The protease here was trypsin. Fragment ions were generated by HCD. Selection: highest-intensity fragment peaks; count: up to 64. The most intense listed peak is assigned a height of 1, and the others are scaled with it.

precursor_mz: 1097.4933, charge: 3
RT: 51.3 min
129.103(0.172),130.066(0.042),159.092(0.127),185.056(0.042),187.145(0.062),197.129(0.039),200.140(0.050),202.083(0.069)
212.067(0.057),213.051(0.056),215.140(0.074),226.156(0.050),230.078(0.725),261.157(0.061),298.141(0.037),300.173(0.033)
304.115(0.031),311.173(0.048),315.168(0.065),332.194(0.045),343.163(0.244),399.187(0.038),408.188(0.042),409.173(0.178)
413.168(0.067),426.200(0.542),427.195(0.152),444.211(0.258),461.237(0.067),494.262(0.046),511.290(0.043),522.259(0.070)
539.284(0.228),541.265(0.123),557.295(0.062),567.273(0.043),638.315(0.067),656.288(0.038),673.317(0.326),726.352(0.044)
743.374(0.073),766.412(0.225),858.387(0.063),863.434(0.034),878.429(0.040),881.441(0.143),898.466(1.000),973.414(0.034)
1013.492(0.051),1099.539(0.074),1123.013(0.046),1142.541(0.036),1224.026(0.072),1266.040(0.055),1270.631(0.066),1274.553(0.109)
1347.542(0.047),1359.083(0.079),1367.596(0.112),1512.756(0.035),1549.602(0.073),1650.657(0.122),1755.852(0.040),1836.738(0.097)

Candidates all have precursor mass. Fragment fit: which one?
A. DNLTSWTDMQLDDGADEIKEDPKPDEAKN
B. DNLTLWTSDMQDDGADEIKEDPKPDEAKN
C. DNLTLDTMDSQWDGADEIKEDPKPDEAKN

Which one? B, DNLTLWTSDMQDDGADEIKEDPKPDEAKN.

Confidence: very strong
Peaks accounted for:
- y2, 261.157
- y3, 332.194
- y4, 461.237
- y6, 673.317
- y8, 898.466
- y9, 1013.492
- y10, 1142.541
- y11, 1270.631
- y13, 1512.756
- y16, 1755.852
- y16++, 878.429
- y20++, 1123.013
- y22++, 1224.026
- y23++, 1274.553
- y24++, 1367.596
- b2, 230.078
- b3, 343.163
- b4, 444.211
- b5, 557.295
- b6, 743.374
- y6-NH3, 656.288
- y8-NH3, 881.441
- y23-NH3++, 1266.040
- y24-NH3++, 1359.083
- b2-H2O, 212.067
- b2-NH3, 213.051
- b4-H2O, 426.200
- b5-H2O, 539.284
- b6-NH3, 726.352
- a2, 202.083
- a3, 315.168
- int. LT-CO, 187.145
- int. LT-H2O, 197.129
- int. AK, 200.140
- int. LT, 215.140
- int. PK, 226.156
- int. LW, 300.173
- int. TSD, 304.115
- int. PDEA, 413.168
- int. PDEAK, 541.265
- int. PKPDEA, 638.315
- imm W, 159.092